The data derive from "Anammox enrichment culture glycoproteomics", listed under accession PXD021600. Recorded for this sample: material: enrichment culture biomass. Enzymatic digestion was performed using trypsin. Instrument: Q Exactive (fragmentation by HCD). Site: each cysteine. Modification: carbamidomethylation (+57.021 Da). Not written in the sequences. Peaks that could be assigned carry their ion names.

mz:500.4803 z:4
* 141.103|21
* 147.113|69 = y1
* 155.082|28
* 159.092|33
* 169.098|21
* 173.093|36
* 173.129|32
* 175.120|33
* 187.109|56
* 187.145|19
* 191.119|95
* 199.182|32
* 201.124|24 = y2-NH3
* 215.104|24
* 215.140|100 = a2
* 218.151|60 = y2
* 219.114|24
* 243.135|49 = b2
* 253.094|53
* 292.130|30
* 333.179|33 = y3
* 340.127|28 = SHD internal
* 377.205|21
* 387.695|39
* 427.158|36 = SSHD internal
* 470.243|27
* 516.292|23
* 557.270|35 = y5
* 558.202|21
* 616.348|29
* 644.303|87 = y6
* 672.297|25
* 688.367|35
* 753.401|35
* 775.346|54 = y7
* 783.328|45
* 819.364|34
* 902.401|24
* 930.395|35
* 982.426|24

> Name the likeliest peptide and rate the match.
IEADVDRDFYMSSHDAK
How sure: 99%

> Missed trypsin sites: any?
Cleavage was missed after R7, for a total of 1.

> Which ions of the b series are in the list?
b2.